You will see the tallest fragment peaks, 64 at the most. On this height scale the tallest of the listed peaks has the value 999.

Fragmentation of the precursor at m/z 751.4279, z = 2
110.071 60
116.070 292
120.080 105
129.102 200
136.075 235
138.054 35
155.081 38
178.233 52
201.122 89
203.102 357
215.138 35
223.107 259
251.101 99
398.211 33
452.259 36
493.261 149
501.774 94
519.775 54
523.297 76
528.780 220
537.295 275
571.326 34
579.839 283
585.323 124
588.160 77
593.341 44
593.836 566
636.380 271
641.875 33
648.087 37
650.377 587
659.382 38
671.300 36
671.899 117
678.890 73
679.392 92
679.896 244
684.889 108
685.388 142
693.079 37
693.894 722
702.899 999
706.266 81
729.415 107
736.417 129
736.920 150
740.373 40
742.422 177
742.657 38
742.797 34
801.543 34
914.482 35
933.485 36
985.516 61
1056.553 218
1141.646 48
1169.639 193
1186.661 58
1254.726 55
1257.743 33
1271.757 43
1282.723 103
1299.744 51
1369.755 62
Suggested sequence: SGPRRYTIAALLSP, 0.99
Precursor mass error: -0.0 ppm
Bonds covered: 7 of 13
Protein's organism: Homo sapiens
Annotated peaks:
110.071 60 none
116.070 292 y1
120.080 105 none
129.102 200 none
136.075 235 imm(Y)
138.054 35 none
155.081 38 int. GP
178.233 52 none
201.122 89 int. LS
203.102 357 y2
215.138 35 int. TI
223.107 259 none
251.101 99 none
398.211 33 b4
452.259 36 none
493.261 149 b9-NH3(2+)
501.774 94 b9(2+)
519.775 54 none
523.297 76 none
528.780 220 b10-NH3(2+)
537.295 275 b10(2+)
571.326 34 none
579.839 283 none
585.323 124 b11-NH3(2+)
588.160 77 none
593.341 44 none
593.836 566 b11(2+)
636.380 271 none
641.875 33 none
648.087 37 none
650.377 587 b12(2+)
659.382 38 none
671.300 36 none
671.899 117 none
678.890 73 none
679.392 92 y12(2+)
679.896 244 none
684.889 108 b13-H2O(2+)
685.388 142 b13-NH3(2+)
693.079 37 none
693.894 722 b13(2+)
702.899 999 none
706.266 81 none
729.415 107 none
736.417 129 none
736.920 150 none
740.373 40 none
742.422 177 precursor-H2O(2+)
742.657 38 none
742.797 34 none
801.543 34 none
914.482 35 b8-NH3
933.485 36 none
985.516 61 b9-NH3
1056.553 218 b10-NH3
1141.646 48 none
1169.639 193 b11-NH3
1186.661 58 b11
1254.726 55 none
1257.743 33 none
1271.757 43 a12
1282.723 103 b12-NH3
1299.744 51 b12
1369.755 62 b13-NH3

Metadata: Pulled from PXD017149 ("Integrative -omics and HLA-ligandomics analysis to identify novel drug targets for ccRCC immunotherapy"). Sample organism: Homo sapiens. Experimental condition: material: tumor tissue; clinical group: clear cell renal cell carcinoma; extract: HLA class II peptides (Tü39 and L243 immunoprecipitation). The peptides went into the measurement without being digested by a protease. These are HCD spectra acquired on LTQ Orbitrap.